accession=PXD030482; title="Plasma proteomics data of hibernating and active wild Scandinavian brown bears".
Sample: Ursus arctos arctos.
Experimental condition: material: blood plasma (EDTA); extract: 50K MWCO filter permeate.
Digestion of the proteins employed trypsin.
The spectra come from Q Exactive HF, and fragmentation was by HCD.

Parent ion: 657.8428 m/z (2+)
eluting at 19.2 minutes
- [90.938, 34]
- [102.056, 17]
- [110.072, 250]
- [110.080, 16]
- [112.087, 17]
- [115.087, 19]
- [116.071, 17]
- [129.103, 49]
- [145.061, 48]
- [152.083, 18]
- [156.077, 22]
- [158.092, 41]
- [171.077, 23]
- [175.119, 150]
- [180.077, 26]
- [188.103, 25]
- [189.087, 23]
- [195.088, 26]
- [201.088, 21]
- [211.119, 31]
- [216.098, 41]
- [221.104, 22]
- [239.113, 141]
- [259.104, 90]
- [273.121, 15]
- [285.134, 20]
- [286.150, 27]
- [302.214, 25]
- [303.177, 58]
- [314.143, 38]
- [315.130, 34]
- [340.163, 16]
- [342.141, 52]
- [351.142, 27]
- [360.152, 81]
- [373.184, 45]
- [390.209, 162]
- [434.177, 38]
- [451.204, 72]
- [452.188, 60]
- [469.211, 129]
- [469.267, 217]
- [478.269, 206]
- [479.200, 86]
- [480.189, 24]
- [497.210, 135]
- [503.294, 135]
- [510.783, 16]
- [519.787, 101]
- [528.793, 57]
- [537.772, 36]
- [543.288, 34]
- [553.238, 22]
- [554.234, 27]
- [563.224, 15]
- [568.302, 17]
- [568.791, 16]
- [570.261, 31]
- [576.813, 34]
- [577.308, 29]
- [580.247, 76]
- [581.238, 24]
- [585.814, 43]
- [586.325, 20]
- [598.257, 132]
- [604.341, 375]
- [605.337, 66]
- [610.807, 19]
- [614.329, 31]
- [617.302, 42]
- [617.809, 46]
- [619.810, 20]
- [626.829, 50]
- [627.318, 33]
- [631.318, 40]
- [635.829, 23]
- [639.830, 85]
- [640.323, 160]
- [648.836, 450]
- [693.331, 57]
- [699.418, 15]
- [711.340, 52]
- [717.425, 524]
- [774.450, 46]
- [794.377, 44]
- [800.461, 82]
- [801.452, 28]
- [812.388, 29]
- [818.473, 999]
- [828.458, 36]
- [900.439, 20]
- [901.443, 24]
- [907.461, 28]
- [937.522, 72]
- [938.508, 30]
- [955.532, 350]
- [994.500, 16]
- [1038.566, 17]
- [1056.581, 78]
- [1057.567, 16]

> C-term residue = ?
R (arginine).

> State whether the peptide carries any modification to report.
No, there is none to report.

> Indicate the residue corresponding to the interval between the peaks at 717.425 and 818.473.
Peak-to-peak difference 101.048; matches threonine (T), residue mass 101.048.

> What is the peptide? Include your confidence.
SGNTHTLTISGAR 0.99

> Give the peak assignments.
y1 +R 175.119
y3 +GA 303.177
y4 +S 390.209
y5 +I 503.294
y6 +T 604.341
y7 +L 717.425
y8 +T 818.473
y9 +H 955.532
y9^2+ 478.269
y10 +T 1056.581
y10^2+ 528.793
y11^2+ +N 585.814
y12^2+ +G 614.329
b2 +SG 145.061
b3 +N 259.104
b4 +T 360.152
b5 +H 497.210
b6 +T 598.257
b7 +L 711.340
b8 +T 812.388
y1-17 158.092
y3-17 286.150
y4-17 373.184
y6-18 586.325
y7-18 699.418
y8-18 800.461
y8-17 801.452
y9-18 937.522
y9-17 938.508
y9-18^2+ 469.267
y10-18 1038.566
y10-18^2+ 519.787
y11-18^2+ 576.813
b4-18 342.141
b5-18 479.200
b5-17 480.189
b6-18 580.247
b7-18 693.331
b8-18 794.377
b9-18 907.461
b10-18 994.500
a5 469.211
a6 570.261
p-18^2+ 648.836
int(NT-28) 188.103
int(TH-28) 211.119
int(NT) 216.098
int(TH-18) 221.104
int(TH) 239.113
int(GNT) 273.121
int(THT) 340.163
immonium H 110.072
immonium R-17 112.087

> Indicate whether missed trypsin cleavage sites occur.
The peptide contains none.

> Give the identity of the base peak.
m/z 818.473: y8, the last 8 residues (TLTISGAR), charge 1+.

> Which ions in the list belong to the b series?
b2, b3, b4, b5, b6, b7 and b8.